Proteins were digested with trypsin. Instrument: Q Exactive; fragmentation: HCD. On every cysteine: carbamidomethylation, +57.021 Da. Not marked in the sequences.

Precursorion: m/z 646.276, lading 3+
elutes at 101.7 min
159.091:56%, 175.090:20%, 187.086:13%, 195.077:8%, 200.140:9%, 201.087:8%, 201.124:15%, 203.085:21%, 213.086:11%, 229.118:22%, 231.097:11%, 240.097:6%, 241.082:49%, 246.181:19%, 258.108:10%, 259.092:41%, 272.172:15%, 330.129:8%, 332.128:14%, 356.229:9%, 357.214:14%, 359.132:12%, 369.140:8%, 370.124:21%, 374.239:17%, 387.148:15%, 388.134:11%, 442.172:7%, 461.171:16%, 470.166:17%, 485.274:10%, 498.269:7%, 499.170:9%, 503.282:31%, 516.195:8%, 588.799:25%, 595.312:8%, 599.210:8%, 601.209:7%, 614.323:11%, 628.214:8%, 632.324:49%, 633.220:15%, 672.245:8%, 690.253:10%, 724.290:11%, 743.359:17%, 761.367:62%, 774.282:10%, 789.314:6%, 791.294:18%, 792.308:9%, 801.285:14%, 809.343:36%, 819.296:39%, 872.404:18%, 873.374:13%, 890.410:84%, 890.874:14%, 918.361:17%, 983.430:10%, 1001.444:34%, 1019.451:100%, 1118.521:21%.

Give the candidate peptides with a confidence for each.
MAEEN[Deamidated]GWVEEEEEQVK
Confidence: probable

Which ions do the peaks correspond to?
mz,ion
159.091,Imm-W
175.090,a2+
201.087,int. AE
201.124,int. VE-CO
203.085,b2+
229.118,int. VE
231.097,int. EE-CO
240.097,int. EQ-H2O
241.082,int. EE-H2O
246.181,y2+
258.108,int. EQ
259.092,int. EE
330.129,int. AEE
332.128,b3+
356.229,y3-H2O+
357.214,y3-NH3+
359.132,int. N[Deamidated]GW
369.140,int. EEQ-H2O
370.124,int. EEE-H2O
374.239,y3+
387.148,int. EEQ
388.134,int. EEE
461.171,b4+
485.274,y4-H2O+
503.282,y4+
516.195,int. EEEQ
632.324,y5+
633.220,b6+
743.359,y6-H2O+
761.367,y6+
801.285,b7-H2O+
819.296,b7+
872.404,y7-H2O+
890.410,y7+
918.361,b8+
1001.444,y8-H2O+
1019.451,y8+
1118.521,y9+

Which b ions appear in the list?
b2, b3, b4, b6, b7 and b8.

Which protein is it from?
Ferredoxin oxidoreductase gamma subunit (forG2, O67231), residues 213 to 228.

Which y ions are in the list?
y2, y3, y4, y5, y6, y7, y8 and y9.

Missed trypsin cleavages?
No missed sites.